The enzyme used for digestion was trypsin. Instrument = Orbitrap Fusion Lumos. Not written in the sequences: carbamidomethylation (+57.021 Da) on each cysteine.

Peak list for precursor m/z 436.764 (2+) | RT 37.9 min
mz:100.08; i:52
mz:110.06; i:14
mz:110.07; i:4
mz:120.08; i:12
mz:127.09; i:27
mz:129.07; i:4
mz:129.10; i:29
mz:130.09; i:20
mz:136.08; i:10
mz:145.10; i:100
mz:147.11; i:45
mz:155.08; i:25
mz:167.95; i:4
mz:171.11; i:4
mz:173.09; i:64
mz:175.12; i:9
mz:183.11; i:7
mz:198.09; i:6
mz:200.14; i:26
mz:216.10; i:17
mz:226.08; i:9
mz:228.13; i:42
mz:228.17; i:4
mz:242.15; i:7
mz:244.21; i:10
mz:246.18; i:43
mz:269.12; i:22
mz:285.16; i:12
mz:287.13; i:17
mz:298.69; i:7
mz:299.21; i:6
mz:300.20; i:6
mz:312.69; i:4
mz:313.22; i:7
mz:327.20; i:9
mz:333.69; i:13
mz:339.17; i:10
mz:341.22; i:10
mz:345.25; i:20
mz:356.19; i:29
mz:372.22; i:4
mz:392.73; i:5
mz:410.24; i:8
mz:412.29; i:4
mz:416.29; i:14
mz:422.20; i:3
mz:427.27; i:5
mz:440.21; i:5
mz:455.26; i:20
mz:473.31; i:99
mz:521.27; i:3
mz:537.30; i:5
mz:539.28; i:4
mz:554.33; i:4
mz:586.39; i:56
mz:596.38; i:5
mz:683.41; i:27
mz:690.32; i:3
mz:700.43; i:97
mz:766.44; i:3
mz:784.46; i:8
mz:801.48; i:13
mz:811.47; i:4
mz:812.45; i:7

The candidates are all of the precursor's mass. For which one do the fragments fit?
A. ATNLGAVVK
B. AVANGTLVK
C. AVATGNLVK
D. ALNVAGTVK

Answer: A, ATNLGAVVK. Matched b and y ions per candidate: 10 for A, 6 for B, 6 for C and 3 for D.

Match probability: 0.99
Fragment assignments:
129.07,GA internal
129.10,y1-H2O
130.09,y1-NH3
145.10,a2
147.11,y1
155.08,b2-H2O
171.11,LG internal
173.09,b2
198.09,TN-H2O internal
200.14,NL-CO internal
216.10,TN internal
228.13,NL internal
228.17,y2-H2O
242.15,LGA internal
246.18,y2
269.12,b3-H2O
285.16,NLG internal
287.13,b3
327.20,GAVV internal
341.22,LGAV internal
345.25,y3
356.19,NLGA internal
392.73,y8-NH3++
416.29,y4
440.21,b5-NH3
473.31,y5
586.39,y6
683.41,y7-NH3
700.43,y7
784.46,y8-NH3
801.48,y8